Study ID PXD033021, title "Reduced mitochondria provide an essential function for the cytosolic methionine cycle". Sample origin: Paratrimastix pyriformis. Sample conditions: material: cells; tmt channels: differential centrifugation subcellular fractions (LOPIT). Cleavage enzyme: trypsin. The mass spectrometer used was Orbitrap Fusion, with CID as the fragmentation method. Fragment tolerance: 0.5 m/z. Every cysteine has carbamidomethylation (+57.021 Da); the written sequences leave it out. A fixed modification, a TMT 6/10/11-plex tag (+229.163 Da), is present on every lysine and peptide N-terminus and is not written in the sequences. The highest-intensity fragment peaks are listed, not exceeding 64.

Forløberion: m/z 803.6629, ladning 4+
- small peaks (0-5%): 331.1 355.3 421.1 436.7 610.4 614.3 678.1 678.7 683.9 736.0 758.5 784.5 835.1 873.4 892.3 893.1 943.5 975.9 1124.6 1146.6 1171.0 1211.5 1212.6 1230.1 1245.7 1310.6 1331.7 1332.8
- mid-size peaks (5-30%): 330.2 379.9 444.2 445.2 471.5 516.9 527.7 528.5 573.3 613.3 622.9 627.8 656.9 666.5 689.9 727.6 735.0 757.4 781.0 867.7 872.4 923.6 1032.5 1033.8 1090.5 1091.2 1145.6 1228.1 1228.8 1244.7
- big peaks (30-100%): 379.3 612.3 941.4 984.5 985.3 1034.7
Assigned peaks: 757.4 -> y4, 379.3 -> y4^2, 735.0 -> y10^2, 784.5 -> y11^2, 941.4 -> y14^2, 627.8 -> y14^3, 984.5 -> y15^2, 656.9 -> y15^3, 1033.8 -> y16^2, 689.9 -> y16^3, 1090.5 -> y17^2, 867.7 -> y20^3, 444.2 -> b2, 612.3 -> b4, 1032.5 -> b7, 516.9 -> b7^2, 1145.6 -> b8, 1244.7 -> b9, 1228.1 -> b20^2, 613.3 -> b4 iso1, 758.5 -> y4 iso1, 1146.6 -> b8 iso1, 1245.7 -> b9 iso1
Assignment: VDPAPYCIVSPDTVIHCEGDPQKR
Chance of being right: 99%
Modified residues: only the fixed ones | Formula: C134[13C]8H225N35[15N]2O43S2 | Calculated monoisotopic mass: 3210.6207 Da | Backbone bonds with an ion: 9 of 23 | Protein: Cell division control protein 48 E (PAPYR_6990, A0ABQ8UE22) | Protein positions: 237-260 | Observed mass: 3210.622 Da | Order taken from the database: V1-D2, P3-A4, P5-C7, P11-T13, I15-D20, P21-R24